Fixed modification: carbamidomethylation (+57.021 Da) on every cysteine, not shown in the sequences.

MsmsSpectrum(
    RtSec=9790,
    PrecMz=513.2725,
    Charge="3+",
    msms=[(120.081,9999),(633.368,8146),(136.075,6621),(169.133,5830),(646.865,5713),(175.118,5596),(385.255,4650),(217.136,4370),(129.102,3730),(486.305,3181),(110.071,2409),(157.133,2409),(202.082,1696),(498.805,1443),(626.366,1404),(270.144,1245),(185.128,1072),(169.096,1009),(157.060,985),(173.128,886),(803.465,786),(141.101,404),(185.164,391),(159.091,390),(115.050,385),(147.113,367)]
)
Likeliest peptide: SNPATYTGIFTPIR - 45%; SNPATYTGLFTPIR - 45%
I/L variants: identical fragment masses.
Measured neutral mass: 1536.796 Da
Peak labels (top candidate): [(120.081, "imm F"), (136.075, "imm Y"), (141.101, "internal PA-CO"), (169.096, "internal PA"), (175.118, "y1"), (202.082, "b2"), (270.144, "internal PAT"), (385.255, "y3"), (486.305, "y4"), (633.368, "y5")]

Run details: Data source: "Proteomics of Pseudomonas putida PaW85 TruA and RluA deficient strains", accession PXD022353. In terms of species, the sample is from Pseudomonas putida KT2440. The sample: strain: PaW85 (KT2440 isogenic); material: whole cells; genotype: rluA deletion; medium: M9 glucose + casamino acids; time: mid-log phase. The digesting enzyme was trypsin. Spectra were acquired on LTQ Orbitrap XL.